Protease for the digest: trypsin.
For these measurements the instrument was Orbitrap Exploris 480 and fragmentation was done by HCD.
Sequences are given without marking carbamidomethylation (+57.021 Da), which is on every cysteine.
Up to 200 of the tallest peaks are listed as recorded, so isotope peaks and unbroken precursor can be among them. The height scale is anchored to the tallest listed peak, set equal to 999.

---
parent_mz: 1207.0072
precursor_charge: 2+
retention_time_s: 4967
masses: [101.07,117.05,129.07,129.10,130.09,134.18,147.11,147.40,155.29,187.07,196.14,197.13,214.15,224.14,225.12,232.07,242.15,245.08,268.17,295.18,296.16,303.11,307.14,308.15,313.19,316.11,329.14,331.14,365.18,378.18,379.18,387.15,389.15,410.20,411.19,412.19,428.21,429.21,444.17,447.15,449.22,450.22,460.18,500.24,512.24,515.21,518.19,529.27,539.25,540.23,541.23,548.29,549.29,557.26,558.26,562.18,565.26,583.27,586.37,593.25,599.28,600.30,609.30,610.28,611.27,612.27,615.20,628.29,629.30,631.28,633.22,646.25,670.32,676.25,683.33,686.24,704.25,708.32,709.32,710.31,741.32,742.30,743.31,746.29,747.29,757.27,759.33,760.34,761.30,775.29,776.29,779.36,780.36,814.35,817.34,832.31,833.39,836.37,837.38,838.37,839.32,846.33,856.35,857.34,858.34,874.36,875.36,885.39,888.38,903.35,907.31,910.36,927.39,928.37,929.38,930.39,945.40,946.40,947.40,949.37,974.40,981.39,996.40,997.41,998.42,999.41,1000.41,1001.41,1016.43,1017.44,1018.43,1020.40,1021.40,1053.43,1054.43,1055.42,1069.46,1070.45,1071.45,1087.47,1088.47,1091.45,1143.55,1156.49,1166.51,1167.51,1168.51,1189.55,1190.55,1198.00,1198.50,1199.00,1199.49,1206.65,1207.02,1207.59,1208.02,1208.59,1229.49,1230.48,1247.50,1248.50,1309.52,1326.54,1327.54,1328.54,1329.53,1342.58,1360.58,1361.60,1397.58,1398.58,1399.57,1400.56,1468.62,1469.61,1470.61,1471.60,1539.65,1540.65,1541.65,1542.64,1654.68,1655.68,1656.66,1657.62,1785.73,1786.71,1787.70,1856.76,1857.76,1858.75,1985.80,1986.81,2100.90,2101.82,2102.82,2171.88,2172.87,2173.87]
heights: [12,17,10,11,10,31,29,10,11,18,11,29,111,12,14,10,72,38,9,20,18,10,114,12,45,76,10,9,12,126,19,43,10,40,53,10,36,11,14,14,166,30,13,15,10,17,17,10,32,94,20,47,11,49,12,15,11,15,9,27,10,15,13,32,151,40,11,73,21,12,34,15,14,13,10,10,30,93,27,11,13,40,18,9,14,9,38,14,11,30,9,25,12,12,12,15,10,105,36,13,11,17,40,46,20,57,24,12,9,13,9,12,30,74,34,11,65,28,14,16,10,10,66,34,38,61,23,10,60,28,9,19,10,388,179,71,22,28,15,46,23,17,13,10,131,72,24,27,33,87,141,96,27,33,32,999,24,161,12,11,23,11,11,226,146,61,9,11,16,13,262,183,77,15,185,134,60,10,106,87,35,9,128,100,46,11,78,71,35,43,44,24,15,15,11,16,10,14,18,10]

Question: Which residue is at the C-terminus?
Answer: Lysine, i.e. K.

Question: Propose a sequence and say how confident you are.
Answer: QIADEAMDAAACIGCGACVAACK
Reliability: 0.99

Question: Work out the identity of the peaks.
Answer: 101.07 a1 | 129.07 internal GA | 129.10 y1-18 | 130.09 y1-17 | 147.11 y1 | 187.07 internal AD | 214.15 a2 | 224.14 b2-18 | 225.12 b2-17 | 232.07 internal AC | 242.15 b2 | 245.08 internal DE | 295.18 b3-18 | 296.16 b3-17 | 303.11 internal AAC | 307.14 y2 | 308.15 y2+i | 313.19 b3 | 316.11 internal ADE | 329.14 internal DAAA | 331.14 internal CIG | 378.18 y3 | 379.18 y3+i | 387.15 internal ADEA | 389.15 internal AMDA | 410.20 b4-18 | 411.19 b4-17 | 412.19 b4-17+i | 428.21 b4 | 447.15 internal DEAM | 449.22 y4 | 450.22 y4+i | 539.25 b5-18 | 540.23 b5-17 | 541.23 b5-17+i | 548.29 y5 | 549.29 y5+i | 557.26 b5 | 558.26 b5+i | 600.30 a6 | 610.28 b6-18 | 611.27 b6-17 | 612.27 b6-17+i | 628.29 b6 | 629.30 b6+i | 708.32 y6 | 709.32 y6+i | 741.32 b7-18 | 742.30 b7-17 | 743.31 b7-17+i | 759.33 b7 | 760.34 b7+i | 779.36 y7 | 780.36 y7+i | 836.37 y8 | 837.38 y8+i | 856.35 b8-18 | 857.34 b8-17 | 858.34 b8-17+i | 874.36 b8 | 875.36 b8+i | 927.39 b9-18 | 928.37 b9-17 | 929.38 b9-17+i | 930.39 b9-17+2i | 945.40 b9 | 946.40 b9+i | 947.40 b9+2i | 996.40 y9 | 997.41 y9+i | 998.42 b10-18 | 999.41 b10-17 | 1000.41 b10-17+i | 1001.41 b10-17+2i | 1016.43 b10 | 1017.44 b10+i | 1053.43 y10 | 1054.43 y10+i | 1055.42 y10+2i | 1069.46 b11-18 | 1070.45 b11-17 | 1071.45 b11-17+i | 1087.47 b11 | 1088.47 b11+i | 1166.51 y11 | 1167.51 y11+i | 1168.51 y11+2i | 1198.00 precursor-18(2+) | 1198.50 precursor-17(2+) | 1199.00 precursor-17(2+)+i | 1199.49 precursor-17(2+)+2i | 1229.49 b12-18 | 1247.50 b12 | 1248.50 b12+i | 1309.52 y12-17 | 1326.54 y12 | 1327.54 y12+i | 1328.54 y12+2i | 1342.58 b13-18 | 1360.58 b13 | 1397.58 y13 | 1398.58 y13+i | 1399.57 y13+2i | 1400.56 y13+3i | 1468.62 y14 | 1469.61 y14+i | 1470.61 y14+2i | 1539.65 y15 | 1540.65 y15+i | 1541.65 y15+2i | 1654.68 y16 | 1655.68 y16+i | 1785.73 y17 | 1856.76 y18 | 1857.76 y18+i | 1858.75 y18+2i | 1985.80 y19 | 1986.81 y19+i | 2171.88 y21 | 2172.87 y21+i | 2173.87 y21+2i